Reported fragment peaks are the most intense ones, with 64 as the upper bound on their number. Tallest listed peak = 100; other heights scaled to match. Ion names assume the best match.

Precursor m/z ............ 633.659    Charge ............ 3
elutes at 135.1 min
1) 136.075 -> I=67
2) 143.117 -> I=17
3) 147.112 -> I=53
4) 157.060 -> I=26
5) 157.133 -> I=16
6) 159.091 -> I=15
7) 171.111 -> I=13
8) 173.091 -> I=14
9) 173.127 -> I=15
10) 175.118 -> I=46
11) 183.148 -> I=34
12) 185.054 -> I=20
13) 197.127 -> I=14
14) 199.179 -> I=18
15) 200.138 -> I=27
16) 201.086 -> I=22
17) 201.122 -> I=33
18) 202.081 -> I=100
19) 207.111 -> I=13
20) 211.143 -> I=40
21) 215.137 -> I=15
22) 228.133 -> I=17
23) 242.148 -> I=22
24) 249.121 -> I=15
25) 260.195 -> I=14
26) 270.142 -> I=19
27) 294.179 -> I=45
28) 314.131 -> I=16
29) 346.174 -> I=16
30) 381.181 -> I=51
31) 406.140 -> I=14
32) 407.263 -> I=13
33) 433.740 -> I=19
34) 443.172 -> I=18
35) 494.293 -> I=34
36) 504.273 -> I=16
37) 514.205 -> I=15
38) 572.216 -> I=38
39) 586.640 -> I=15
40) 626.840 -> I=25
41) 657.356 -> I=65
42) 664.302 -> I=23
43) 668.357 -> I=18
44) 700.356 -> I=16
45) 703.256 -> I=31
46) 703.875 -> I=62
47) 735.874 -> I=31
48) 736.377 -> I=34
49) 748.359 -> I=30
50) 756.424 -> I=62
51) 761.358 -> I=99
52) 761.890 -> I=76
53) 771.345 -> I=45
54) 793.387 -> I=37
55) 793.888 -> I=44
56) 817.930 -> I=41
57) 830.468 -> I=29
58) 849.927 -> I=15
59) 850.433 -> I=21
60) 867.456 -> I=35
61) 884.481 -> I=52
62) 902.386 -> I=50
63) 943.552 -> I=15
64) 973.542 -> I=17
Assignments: y1 at 147.112, y2 at 294.179, y3 at 407.263, y4 at 494.293, y5 at 657.356, y6 at 756.424, y7 at 884.481, b2 at 200.138, b7 at 771.345, b8 at 902.386, y7-NH3 at 867.456, y7-H2O 2+ at 433.740, internal PTD at 314.131, internal PTDE at 443.172, internal PTDEE at 572.216, internal PTDEEM at 703.256, Imm-Y at 136.075
Match: AKPTDEEMLQVYSLFK (99%)
Chemical formula: C86H135N19O27S
Share of listed intensity explained: 34%
Source protein: Acyl-CoA-binding protein (DBI, A0A671VIW1)
Position in protein: 20-35
Precursor neutral mass: 1897.955 Da
Residues whose order the peaks leave open: A1-K2, P3-E7

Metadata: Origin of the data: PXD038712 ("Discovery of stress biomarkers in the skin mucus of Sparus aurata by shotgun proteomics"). The sample under study is from Sparus aurata. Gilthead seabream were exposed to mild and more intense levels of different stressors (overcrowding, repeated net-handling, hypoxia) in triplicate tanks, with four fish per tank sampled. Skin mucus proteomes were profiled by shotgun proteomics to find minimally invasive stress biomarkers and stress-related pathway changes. Recorded for this sample: material: skin mucus; treatment: hypoxia. Proteolysis: trypsin. Analysis was carried out on Q Exactive.